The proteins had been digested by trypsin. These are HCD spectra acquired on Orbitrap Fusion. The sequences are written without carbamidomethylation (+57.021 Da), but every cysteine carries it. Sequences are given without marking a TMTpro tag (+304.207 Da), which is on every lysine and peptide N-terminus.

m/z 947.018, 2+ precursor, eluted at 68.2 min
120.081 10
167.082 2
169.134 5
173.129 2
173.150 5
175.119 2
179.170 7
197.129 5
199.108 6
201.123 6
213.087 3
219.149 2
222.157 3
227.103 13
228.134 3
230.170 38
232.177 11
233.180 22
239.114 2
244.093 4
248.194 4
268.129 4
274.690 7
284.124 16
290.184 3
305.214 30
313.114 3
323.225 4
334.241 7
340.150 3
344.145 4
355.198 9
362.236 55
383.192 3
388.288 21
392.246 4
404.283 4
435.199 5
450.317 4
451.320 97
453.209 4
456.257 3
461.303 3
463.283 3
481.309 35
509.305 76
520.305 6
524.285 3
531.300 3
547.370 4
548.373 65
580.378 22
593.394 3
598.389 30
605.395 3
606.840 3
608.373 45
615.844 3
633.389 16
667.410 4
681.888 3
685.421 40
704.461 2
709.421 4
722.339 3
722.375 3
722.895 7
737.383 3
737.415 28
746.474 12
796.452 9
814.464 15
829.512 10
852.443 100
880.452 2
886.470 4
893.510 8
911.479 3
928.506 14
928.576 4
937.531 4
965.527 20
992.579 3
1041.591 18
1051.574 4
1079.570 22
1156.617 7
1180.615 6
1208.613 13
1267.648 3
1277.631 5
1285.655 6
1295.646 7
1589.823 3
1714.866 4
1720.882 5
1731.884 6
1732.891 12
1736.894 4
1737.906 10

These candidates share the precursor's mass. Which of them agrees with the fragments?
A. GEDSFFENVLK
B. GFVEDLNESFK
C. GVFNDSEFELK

Answer: B
In terms of matched b and y ions, the counts are 2 for A, 17 for B and 5 for C.

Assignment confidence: confident, 99%
Peak labels: y1 +K (451.320), y2 +F (598.389), y3 +S (685.421), y4 +E (814.464), y5 +N (928.506), y6 +L (1041.591), y7 +D (1156.617), y8 +E (1285.655), b1 +G (362.236), b2 +F (509.305), b3 +V (608.373), b4 +E (737.415), b5 +D (852.443), b6 +L (965.527), b7 +N (1079.570), b8 +E (1208.613), b9 +S (1295.646), y3-H2O (667.410), y4-H2O (796.452), y5-NH3 (911.479), y8-H2O (1267.648), b9-H2O (1277.631), a1 (334.241), a2 (481.309), a3 (580.378), a4 (709.421), a6 (937.531), a7 (1051.574), a8 (1180.615), internal LN (228.134), internal NE (244.093), internal VED (344.145), F immonium (120.081), tag ion (305.214)